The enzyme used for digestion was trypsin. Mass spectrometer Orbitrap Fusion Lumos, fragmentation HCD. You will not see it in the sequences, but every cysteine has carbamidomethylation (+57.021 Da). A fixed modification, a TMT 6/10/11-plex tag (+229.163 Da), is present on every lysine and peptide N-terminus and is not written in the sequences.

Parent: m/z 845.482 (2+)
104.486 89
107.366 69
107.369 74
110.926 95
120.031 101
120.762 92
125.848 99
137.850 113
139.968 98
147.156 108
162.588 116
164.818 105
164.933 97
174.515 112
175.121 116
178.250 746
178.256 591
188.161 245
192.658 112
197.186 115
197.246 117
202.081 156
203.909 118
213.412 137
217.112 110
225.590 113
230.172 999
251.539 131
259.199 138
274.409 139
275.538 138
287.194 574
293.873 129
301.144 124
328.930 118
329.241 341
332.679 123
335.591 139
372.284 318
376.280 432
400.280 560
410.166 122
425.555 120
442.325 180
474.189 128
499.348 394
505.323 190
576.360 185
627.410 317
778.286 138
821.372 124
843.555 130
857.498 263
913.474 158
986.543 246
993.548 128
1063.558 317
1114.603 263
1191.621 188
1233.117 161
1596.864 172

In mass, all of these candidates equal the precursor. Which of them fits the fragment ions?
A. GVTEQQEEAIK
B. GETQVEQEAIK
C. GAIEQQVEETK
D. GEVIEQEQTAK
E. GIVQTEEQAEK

Candidate E. Per candidate, the matched b and y ions number 2 for A, 2 for B, 2 for C, 2 for D and 12 for E.

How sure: 99%
Explained peaks:
376.28  y1+
505.32  y2+
576.36  y3+
1063.56  y7+
1191.62  y8+
287.19  b1+
400.28  b2+
499.35  b3+
627.41  b4+
857.50  b6+
986.54  b7+
1114.60  b8+
259.20  a1+
372.28  a2+
230.17  tag ion